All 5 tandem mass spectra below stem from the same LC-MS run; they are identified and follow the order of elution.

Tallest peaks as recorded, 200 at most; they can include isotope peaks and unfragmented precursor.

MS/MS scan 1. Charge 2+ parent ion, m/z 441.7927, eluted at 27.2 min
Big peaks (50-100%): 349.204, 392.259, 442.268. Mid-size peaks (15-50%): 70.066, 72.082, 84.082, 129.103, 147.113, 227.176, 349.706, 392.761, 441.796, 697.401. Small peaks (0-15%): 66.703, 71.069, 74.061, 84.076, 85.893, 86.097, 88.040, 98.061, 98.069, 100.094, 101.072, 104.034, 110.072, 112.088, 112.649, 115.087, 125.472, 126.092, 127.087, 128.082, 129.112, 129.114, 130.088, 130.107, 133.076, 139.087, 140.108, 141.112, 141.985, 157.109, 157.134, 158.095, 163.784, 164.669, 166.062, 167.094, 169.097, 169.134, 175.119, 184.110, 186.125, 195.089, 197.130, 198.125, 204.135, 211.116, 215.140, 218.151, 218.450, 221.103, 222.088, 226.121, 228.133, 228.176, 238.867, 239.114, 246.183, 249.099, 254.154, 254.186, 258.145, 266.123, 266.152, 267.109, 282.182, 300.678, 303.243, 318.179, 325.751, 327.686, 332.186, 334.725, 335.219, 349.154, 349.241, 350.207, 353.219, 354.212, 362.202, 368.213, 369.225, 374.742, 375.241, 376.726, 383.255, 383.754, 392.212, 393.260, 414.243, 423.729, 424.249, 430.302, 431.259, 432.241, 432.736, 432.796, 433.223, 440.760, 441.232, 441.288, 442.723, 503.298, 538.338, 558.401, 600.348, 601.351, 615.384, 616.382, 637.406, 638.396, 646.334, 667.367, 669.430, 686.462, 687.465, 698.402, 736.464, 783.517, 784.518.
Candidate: VPQKK[Propionyl]VK - strong; alternatively VPQK[Propionyl]KVK - very weak
The site of the modification is ambiguous.
Molecular formula: C41H75N11O10
Calculated mass: 881.5698 Da
Mass error: +1.1 ppm
Explained intensity: 43%
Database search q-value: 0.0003
Order taken from the database: none
Fragment ions for the leading candidate: 70.07 [immonium P], 71.07 [immonium P iso1], 72.08 [immonium V], 84.08 [immonium K-NH3], 101.07 [immonium Q], 129.10 [y1-H2O], 130.09 [y1-NH3], 147.11 [y1], 169.13 [a2], 197.13 [b2], 246.18 [y2], 335.22 [y5-NH3 2+], 392.26 [y6 2+], 392.76 [y6 2+ iso1], 393.26 [y6 2+ iso2], 430.30 [y3], 432.80 [parent-H2O 2+], 441.80 [parent 2+], 538.34 [internal PQKK[Propionyl]], 558.40 [y4], 637.41 [b5], 669.43 [y5-NH3], 686.46 [y5], 687.47 [y5 iso1], 736.46 [b6], 783.52 [y6], 784.52 [y6 iso1]

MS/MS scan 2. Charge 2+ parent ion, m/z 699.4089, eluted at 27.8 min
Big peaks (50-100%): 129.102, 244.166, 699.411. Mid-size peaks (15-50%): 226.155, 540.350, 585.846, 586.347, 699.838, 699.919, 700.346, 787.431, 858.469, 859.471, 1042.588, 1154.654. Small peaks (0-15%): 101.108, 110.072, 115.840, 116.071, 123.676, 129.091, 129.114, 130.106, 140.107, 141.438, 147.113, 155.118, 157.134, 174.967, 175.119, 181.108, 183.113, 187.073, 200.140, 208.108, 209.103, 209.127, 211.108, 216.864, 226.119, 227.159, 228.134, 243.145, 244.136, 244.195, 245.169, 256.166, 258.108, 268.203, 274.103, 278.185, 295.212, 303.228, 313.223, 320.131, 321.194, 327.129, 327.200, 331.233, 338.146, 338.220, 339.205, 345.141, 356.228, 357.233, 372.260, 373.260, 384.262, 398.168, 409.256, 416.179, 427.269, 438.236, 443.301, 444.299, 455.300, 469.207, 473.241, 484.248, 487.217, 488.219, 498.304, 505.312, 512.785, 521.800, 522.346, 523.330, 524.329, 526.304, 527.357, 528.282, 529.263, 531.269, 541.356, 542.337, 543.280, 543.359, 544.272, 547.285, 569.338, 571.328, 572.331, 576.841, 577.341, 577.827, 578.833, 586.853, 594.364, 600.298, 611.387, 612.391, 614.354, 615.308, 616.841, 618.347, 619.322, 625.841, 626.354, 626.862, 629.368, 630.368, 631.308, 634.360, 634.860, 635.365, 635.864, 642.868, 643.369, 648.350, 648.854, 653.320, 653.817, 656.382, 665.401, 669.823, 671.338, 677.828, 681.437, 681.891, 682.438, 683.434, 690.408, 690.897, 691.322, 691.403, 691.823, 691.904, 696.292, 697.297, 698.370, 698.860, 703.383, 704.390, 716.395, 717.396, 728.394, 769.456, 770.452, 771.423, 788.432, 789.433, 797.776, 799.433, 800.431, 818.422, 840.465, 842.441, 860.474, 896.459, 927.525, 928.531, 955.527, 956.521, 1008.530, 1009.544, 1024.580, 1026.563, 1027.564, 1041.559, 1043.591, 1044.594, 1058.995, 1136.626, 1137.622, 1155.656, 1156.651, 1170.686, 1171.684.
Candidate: LNKK[Propionyl]AASGEAKPK - strong
Molecular formula: C61H108N18O19
Calculated mass: 1396.8038 Da
Mass error: -0.4 ppm
Explained intensity: 71%
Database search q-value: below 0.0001
Order taken from the database: G8-E9
Fragment ions: 101.11 [immonium K], 129.10 [y1-H2O], 130.11 [y1-H2O iso1], 147.11 [y1], 187.07 [internal GE], 200.14 [a2], 211.11 [b2-NH3], 226.16 [y2-H2O], 227.16 [y2-H2O iso1], 228.13 [b2], 243.15 [internal NK], 244.17 [y2], 245.17 [y2 iso1], 256.17 [internal K[Propionyl]A], 258.11 [internal GEA], 274.10 [internal SGE], 313.22 [internal KK[Propionyl]], 327.20 [internal K[Propionyl]AA], 338.22 [b3-H2O], 339.21 [b3-NH3], 345.14 [internal ASGE], 356.23 [b3], 357.23 [b3 iso1], 372.26 [y3], 373.26 [y3 iso1], 384.26 [internal KK[Propionyl]A], 427.27 [internal NKK[Propionyl]], 443.30 [y4], 455.30 [internal KK[Propionyl]AA], 498.30 [internal NKK[Propionyl]A], 521.80 [y10 2+], 522.35 [b4-H2O], 523.33 [b4-NH3], 524.33 [b4-NH3 iso1], 540.35 [b4], 541.36 [b4 iso1], 576.84 [y11-H2O 2+], 577.34 [y11-H2O 2+ iso1], 577.83 [b11 2+], 585.85 [y11 2+], 586.35 [y11 2+ iso1], 586.85 [y11 2+ iso2], 594.36 [b5-NH3], 611.39 [b5], 612.39 [b5 iso1], 626.35 [b12 2+], 629.37 [y6], 630.37 [y6 iso1], 634.36 [y12-NH3 2+], 634.86 [y12-NH3 2+ iso1], 642.87 [y12 2+], 643.37 [y12 2+ iso1], 665.40 [b6-NH3], 690.41 [parent-H2O 2+], 690.90 [parent-NH3 2+], 691.40 [parent-NH3 2+ iso1], 691.90 [parent-NH3 2+ iso2], 699.41 [parent 2+], 699.92 [parent 2+ iso1], 716.40 [y7], 717.40 [y7 iso1], 769.46 [b7], 770.45 [b7 iso1], 787.43 [y8], 788.43 [y8 iso1], 789.43 [y8 iso2], 840.47 [y9-H2O], 858.47 [y9], 859.47 [y9 iso1], 860.47 [y9 iso2], 927.53 [a9], 928.53 [a9 iso1], 955.53 [b9], 1024.58 [y10-H2O], 1026.56 [b10], 1027.56 [b10 iso1], 1042.59 [y10], 1043.59 [y10 iso1], 1044.59 [y10 iso2], 1137.62 [b11-NH3], 1154.65 [b11], 1155.66 [b11 iso1], 1156.65 [b11 iso2], 1170.69 [y11], 1171.68 [y11 iso1]

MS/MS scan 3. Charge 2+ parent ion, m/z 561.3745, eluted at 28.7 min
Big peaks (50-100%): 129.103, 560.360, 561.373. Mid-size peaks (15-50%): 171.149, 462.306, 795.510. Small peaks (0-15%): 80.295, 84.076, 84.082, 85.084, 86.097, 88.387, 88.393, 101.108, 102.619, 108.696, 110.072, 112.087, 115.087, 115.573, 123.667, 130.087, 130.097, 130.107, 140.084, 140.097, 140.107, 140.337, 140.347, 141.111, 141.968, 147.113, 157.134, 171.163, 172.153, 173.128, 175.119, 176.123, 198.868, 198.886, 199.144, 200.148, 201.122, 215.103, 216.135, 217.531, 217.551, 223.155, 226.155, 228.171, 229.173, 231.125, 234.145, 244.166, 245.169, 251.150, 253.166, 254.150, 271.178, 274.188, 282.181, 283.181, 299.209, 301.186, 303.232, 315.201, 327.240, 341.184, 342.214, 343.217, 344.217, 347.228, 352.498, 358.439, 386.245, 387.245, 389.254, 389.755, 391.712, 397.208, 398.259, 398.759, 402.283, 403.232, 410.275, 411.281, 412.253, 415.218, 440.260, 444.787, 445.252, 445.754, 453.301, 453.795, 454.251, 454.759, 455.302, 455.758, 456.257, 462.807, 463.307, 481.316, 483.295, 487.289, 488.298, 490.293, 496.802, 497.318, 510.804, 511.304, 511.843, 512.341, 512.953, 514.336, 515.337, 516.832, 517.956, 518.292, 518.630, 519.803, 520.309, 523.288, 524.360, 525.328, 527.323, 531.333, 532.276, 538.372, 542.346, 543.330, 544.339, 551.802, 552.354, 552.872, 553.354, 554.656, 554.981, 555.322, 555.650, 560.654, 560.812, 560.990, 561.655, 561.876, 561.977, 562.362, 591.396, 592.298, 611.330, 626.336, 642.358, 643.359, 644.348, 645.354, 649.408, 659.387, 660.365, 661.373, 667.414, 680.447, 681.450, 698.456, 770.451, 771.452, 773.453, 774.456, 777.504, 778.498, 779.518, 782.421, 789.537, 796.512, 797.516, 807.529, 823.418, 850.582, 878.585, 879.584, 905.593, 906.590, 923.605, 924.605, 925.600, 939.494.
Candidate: VVKPK[Propionyl]KAAPK - strong
Molecular formula: C53H96N14O12
Calculated mass: 1120.7332 Da
Mass error: +1.1 ppm
Explained intensity: 59%
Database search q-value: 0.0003
Order taken from the database: K6-A7
Fragment ions: 84.08 [immonium K-NH3], 85.08 [immonium K-NH3 iso1], 101.11 [immonium K], 129.10 [y1-H2O], 130.09 [y1-NH3], 130.11 [y1-H2O iso1], 147.11 [y1], 171.15 [a2], 172.15 [a2 iso1], 199.14 [b2], 200.15 [b2 iso1], 226.16 [y2-H2O], 228.17 [internal VK], 229.17 [internal VK iso1], 244.17 [y2], 245.17 [y2 iso1], 271.18 [internal KAA], 282.18 [internal PK[Propionyl]], 283.18 [internal PK[Propionyl] iso1], 315.20 [y3], 327.24 [b3], 398.26 [y7 2+], 398.76 [y7 2+ iso1], 410.28 [internal KPK[Propionyl]], 411.28 [internal KPK[Propionyl] iso1], 453.80 [y8-NH3 2+], 455.30 [internal K[Propionyl]KAA], 462.31 [y8 2+], 462.81 [y8 2+ iso1], 463.31 [y8 2+ iso2], 481.32 [internal PK[Propionyl]KA], 511.84 [y9 2+], 512.34 [y9 2+ iso1], 514.34 [y5], 515.34 [y5 iso1], 538.37 [internal KPK[Propionyl]K], 552.35 [internal PK[Propionyl]KAA], 553.35 [internal PK[Propionyl]KAA iso1], 561.37 [parent 2+], 561.88 [parent 2+ iso1], 649.41 [internal PK[Propionyl]KAAP], 698.46 [y6], 789.54 [b7-H2O], 795.51 [y7], 796.51 [y7 iso1], 797.52 [y7 iso2], 850.58 [a8], 878.59 [b8], 879.58 [b8 iso1], 923.61 [y8], 924.61 [y8 iso1], 925.60 [y8 iso2]

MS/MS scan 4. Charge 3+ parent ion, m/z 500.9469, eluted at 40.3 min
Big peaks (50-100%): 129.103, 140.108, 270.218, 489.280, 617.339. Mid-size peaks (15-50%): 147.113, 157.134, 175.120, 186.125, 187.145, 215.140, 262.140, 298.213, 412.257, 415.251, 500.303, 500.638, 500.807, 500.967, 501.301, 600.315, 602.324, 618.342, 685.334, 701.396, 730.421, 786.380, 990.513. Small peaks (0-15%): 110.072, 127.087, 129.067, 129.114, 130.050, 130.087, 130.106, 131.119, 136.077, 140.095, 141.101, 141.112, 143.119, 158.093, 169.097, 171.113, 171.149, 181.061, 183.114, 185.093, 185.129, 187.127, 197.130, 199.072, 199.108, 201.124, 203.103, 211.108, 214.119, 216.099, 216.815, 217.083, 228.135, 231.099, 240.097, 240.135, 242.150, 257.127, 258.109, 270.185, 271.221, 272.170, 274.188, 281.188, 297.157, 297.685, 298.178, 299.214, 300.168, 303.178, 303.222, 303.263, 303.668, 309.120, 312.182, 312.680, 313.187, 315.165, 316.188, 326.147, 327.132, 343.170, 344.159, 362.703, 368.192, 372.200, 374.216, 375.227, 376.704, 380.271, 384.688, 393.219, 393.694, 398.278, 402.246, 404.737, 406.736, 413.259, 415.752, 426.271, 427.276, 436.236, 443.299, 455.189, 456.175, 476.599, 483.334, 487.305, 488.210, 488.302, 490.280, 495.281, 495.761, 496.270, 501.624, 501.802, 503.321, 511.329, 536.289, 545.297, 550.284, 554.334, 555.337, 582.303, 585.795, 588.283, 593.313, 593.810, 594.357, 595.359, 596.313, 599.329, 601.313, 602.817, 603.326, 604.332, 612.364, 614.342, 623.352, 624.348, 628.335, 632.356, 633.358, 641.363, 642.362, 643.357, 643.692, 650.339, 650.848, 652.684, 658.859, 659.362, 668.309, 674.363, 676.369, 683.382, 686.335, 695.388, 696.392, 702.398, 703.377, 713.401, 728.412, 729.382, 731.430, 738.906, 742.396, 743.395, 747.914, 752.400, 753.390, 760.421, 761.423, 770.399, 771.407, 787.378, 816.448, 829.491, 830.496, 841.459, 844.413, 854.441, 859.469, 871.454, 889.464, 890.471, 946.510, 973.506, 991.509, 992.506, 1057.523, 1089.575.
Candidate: K[Propionyl]LNVTEQEKIDK - strong
Molecular formula: C65H113N17O23
Calculated mass: 1499.8195 Da
Mass error: -0.4 ppm
Explained intensity: 28%
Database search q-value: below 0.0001
Order taken from the database: Q7-E8
Fragment ions: 129.10 [y1-H2O], 130.09 [y1-NH3], 147.11 [y1], 157.13 [a1], 262.14 [y2], 270.22 [a2], 271.22 [a2 iso1], 281.19 [b2-NH3], 297.16 [internal NVT-H2O], 297.69 [b5-H2O 2+], 298.18 [b5-NH3 2+], 298.21 [b2], 299.21 [b2 iso1], 315.17 [internal NVT], 362.70 [b6-NH3 2+], 372.20 [y6-NH3 2+], 375.23 [y3], 412.26 [b3], 413.26 [b3 iso1], 436.24 [y7-H2O 2+], 483.33 [a4], 495.76 [y8 2+], 503.32 [y4], 511.33 [b4], 536.29 [y9-H2O 2+], 545.30 [y9 2+], 593.31 [y10-H2O 2+], 593.81 [y10-NH3 2+], 594.36 [b5-H2O], 650.34 [y11-NH3 2+], 658.86 [y11 2+], 659.36 [y11 2+ iso1], 743.40 [y6-NH3], 760.42 [y6], 761.42 [y6 iso1], 871.45 [y7-H2O], 889.46 [y7], 890.47 [y7 iso1], 990.51 [y8], 991.51 [y8 iso1], 992.51 [y8 iso2], 1089.58 [y9]

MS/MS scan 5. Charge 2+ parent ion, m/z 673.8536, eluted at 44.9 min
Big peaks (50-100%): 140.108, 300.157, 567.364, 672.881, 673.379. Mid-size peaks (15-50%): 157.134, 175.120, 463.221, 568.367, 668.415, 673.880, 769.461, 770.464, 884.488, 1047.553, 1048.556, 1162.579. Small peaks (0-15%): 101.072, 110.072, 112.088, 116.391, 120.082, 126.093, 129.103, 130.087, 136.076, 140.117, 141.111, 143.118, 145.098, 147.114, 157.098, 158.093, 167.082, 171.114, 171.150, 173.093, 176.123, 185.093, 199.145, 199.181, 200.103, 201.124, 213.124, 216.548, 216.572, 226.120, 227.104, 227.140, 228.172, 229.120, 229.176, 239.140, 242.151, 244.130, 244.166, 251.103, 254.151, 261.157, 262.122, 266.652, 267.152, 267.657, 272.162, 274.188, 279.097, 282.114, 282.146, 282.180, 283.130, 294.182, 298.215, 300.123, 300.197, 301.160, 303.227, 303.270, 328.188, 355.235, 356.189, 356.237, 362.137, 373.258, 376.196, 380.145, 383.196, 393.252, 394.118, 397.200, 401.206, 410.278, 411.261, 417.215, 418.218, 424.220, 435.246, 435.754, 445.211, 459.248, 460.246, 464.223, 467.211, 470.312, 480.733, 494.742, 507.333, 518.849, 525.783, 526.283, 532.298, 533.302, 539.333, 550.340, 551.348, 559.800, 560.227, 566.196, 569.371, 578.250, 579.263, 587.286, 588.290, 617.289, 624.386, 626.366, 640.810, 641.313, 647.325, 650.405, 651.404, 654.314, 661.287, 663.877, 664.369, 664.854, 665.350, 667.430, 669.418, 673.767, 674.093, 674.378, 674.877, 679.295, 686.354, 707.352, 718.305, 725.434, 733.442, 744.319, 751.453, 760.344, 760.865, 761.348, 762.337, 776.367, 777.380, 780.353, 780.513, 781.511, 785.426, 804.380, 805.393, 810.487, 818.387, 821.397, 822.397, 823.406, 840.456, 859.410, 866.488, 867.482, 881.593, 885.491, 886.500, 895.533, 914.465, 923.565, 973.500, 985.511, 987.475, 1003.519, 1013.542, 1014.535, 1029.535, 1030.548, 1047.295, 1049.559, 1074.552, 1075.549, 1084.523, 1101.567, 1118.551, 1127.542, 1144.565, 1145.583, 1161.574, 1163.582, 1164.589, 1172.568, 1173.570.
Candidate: K[Propionyl]DYDTTPPVVR - strong
Molecular formula: C60H95N15O20
Calculated mass: 1345.6878 Da
Mass error: +3.6 ppm
Explained intensity: 49%
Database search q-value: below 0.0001
Order taken from the database: none
Fragment ions: 112.09 [immonium R-NH3], 136.08 [immonium Y], 157.13 [a1], 158.09 [y1-NH3], 171.15 [internal VV-CO], 175.12 [y1], 176.12 [y1 iso1], 199.15 [internal VV], 251.10 [internal DY-CO], 272.16 [a2], 274.19 [y2], 279.10 [internal DY], 282.15 [b2-H2O], 283.13 [b2-NH3], 294.18 [internal PPV], 300.16 [b2], 301.16 [b2 iso1], 362.14 [internal YDT-H2O], 373.26 [y3], 380.15 [internal YDT], 393.25 [internal PPVV], 445.21 [b3-H2O], 463.22 [b3], 464.22 [b3 iso1], 470.31 [y4], 550.34 [y5-NH3], 551.35 [y5-NH3 iso1], 567.36 [y5], 568.37 [y5 iso1], 569.37 [y5 iso2], 578.25 [b4], 650.41 [y6-H2O], 661.29 [b5-H2O], 664.85 [parent-H2O 2+], 665.35 [parent-H2O 2+ iso1], 668.42 [y6], 669.42 [y6 iso1], 679.30 [b5], 751.45 [y7-H2O], 762.34 [b6-H2O], 769.46 [y7], 770.46 [y7 iso1], 780.35 [b6], 884.49 [y8], 885.49 [y8 iso1], 886.50 [y8 iso2], 1029.54 [y9-H2O], 1047.55 [y9], 1048.56 [y9 iso1], 1049.56 [y9 iso2], 1144.57 [y10-H2O], 1162.58 [y10], 1163.58 [y10 iso1], 1164.59 [y10 iso2]

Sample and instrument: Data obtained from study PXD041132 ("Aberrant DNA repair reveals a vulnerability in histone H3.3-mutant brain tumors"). The sample derives from Homo sapiens. Recorded for this sample: strain: U2OS; material: cells (histone gel bands from total extract). Proteins were proteolysed with trypsin. Spectra were recorded on Q Exactive HF using HCD fragmentation.